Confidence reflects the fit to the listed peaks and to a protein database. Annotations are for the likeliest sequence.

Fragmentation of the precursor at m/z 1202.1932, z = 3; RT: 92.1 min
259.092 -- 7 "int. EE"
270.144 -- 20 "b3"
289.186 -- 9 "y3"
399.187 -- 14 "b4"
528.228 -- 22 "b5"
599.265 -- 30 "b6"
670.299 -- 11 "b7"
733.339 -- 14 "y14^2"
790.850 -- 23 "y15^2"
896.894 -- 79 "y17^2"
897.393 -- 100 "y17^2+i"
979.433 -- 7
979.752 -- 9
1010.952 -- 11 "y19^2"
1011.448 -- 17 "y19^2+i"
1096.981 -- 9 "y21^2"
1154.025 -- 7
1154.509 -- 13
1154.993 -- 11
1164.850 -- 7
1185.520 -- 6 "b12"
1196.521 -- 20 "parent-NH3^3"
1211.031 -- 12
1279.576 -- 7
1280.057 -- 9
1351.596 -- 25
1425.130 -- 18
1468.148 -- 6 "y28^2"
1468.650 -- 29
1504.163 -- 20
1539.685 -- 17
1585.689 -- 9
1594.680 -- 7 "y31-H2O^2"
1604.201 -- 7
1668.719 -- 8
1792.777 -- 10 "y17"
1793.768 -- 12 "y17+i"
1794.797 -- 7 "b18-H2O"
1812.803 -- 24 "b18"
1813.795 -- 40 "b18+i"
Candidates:
* (ac)-AGVEEAASFGSHLNGDLDPDDREEGTSSTAEEAAK - 90%
Monoisotopic mass: 3603.5721 Da; Intensity explained: 70%; Cleavages seen: 12 of 34; Protein: Methionine aminopeptidase 2 (Metap2, G3HBJ9); Neutral mass: 3603.558 Da; Order not shown by the fragments: A1-V3, S8-H12, L13-N14, G15-D16, L17-D18, P19-D20, R22-E32, A33-K35

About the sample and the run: The sample analysed here came from Cricetulus griseus. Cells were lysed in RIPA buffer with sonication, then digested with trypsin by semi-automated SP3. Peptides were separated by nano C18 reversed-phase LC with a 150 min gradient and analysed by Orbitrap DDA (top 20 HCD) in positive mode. The sample: strain: CHO-K1 (monoclonal antibody producing); material: cells; medium: SFM-II; treatment: 37 °C (no shift). The digesting enzyme was trypsin. Mass spectrometer Orbitrap Eclipse, fragmentation HCD.